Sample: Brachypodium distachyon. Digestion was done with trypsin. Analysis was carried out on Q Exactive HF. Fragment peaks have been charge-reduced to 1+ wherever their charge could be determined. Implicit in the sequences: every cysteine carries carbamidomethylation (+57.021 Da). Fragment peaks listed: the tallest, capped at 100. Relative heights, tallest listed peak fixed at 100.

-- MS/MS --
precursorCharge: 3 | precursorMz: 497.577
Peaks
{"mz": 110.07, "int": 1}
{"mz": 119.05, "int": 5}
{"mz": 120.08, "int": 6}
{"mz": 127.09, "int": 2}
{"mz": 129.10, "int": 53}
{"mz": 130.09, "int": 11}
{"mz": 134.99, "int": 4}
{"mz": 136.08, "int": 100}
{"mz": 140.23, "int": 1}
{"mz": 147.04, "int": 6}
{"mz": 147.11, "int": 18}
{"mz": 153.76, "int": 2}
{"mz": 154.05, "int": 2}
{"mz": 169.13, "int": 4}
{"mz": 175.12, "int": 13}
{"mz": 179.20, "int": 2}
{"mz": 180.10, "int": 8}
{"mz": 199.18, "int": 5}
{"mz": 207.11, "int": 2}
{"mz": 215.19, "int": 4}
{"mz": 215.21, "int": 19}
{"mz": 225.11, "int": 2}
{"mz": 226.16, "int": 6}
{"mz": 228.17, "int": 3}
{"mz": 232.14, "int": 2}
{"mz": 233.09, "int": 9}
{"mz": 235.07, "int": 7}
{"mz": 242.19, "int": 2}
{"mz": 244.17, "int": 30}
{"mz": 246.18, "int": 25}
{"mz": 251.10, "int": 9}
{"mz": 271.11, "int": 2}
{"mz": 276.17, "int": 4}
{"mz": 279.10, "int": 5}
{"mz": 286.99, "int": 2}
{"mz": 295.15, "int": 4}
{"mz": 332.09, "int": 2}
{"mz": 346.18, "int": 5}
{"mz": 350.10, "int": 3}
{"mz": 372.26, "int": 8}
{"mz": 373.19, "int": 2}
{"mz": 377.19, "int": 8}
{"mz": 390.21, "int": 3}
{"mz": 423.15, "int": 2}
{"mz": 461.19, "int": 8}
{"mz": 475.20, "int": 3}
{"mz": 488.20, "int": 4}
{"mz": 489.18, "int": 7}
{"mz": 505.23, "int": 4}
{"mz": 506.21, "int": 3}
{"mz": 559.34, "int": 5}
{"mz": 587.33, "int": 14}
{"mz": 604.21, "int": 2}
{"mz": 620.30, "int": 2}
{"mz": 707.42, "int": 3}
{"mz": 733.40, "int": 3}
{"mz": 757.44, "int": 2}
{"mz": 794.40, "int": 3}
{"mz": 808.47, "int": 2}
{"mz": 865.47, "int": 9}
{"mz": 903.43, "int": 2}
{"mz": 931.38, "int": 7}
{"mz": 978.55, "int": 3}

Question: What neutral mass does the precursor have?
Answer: With 1.00728 as the proton mass, (m/z − 1.00728) × 3 = 1489.709 Da.

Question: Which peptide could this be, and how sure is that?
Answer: YDSM(ox)LGTFKADVK
Certainty: 99%

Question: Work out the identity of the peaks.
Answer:
mz,ion
136.08,imm(Y)
129.10,y1-18
246.18,y2
147.11,y1
130.09,y1-17
865.47,y8
251.10,a2
931.38,b8
120.08,imm(F)
279.10,b2
978.55,y9
228.17,y2-18
707.42,y6
350.10,internal DSM(ox)
808.47,y7

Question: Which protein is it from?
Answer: Glyceraldehyde-3-phosphate dehydrogenase (LOC100829538, A0A0Q3LKL4), residues 127 to 139.

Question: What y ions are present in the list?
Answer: y1, y2, y6, y7, y8 and y9.

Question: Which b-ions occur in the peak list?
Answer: b2 and b8.

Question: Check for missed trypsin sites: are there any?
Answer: Missed after K9; count 1.